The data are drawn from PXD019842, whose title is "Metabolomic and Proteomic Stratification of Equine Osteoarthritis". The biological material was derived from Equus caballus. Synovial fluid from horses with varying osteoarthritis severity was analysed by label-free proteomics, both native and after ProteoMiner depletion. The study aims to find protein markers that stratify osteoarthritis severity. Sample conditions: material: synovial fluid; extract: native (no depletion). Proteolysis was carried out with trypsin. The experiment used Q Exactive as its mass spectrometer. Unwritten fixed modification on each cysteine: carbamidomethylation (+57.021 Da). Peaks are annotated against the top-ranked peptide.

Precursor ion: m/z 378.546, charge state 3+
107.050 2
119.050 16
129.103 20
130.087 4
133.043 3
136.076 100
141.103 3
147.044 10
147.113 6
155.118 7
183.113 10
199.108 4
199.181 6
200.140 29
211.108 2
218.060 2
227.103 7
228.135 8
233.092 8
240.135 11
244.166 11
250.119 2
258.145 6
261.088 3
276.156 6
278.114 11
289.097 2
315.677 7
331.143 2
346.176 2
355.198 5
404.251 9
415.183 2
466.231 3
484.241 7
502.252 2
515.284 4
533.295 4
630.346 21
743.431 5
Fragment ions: 147.113 y1+ +K, 276.156 y2+ +E, 404.251 y3+ +K, 533.295 y4+ +E, 630.346 y5+ +P, 315.677 y5++, 743.431 y6+ +L, 278.114 b2+ +YN, 129.103 y1-H2O+, 130.087 y1-NH3+, 258.145 y2-H2O+, 515.284 y4-H2O+, 261.088 b2-NH3+, 250.119 a2+, 199.108 PE-CO internal, 200.140 NI-CO internal, 227.103 PE internal, 228.135 NI internal, 355.198 PEK internal, 484.241 PEKE internal, 136.076 imm. Y
Rank 1: YNILPEKEK
Confidence: firm
Other possibilities: none
Formula: C52H84N12O16
Intensity explained: 72%
Backbone bonds with an ion: 7 of 8
Source protein: Alpha-2-macroglobulin (A2M, F6RI47)
Residues: 1332-1340
Residues whose order the peaks leave open: Y1-N2